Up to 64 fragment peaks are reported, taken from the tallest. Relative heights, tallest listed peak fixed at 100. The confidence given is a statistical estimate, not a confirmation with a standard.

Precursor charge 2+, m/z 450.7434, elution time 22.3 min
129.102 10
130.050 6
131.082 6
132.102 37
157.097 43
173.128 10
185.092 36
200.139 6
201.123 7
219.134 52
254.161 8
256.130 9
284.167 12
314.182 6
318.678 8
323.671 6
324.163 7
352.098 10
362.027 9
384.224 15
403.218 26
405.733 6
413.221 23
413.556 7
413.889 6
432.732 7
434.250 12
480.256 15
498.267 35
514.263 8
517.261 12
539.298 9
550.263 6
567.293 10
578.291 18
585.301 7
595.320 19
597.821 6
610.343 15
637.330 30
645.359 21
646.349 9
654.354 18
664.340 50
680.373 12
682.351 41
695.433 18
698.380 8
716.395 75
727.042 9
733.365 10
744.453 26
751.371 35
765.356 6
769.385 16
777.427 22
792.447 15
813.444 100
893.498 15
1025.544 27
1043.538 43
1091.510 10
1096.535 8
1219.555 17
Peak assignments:
ion	m/z
y1	132.10
y2	219.13
y4	403.22
y5	517.26
y6	645.36
y7	716.40
y8	813.44
b2	185.09
b3	256.13
b4	384.22
b5	498.27
b6	595.32
b7	682.35
b8	769.39
y2-H2O	201.12
y7-H2O	698.38
b5-H2O	480.26
b6-NH3	578.29
b7-H2O	664.34
b8-H2O	751.37
a2	157.10
a7	654.35
internal-AK	200.14
internal-AKN	314.18
First choice: SPAKNPSSL
Reliability: secure, 99%
Elemental formula: C38H65N11O14
Calculated monoisotopic mass: 899.4712 Da
Bonds covered: 8 of 8
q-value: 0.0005
Measured neutral mass: 899.472 Da
Residues whose order the peaks leave open: none

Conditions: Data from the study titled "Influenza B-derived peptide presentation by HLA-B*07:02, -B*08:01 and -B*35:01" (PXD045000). In terms of species, the sample is from Homo sapiens. Sample conditions: strain: C1R.B*07:02; material: B-lymphoblastoid cells; genotype: transfected with HLA-B*07:02; treatment: uninfected; extract: HLA class I peptides immunopurified with W6/32 antibody; fraction: pool 7. Protease digestion: not performed. Mass spectrometer used: Q Exactive.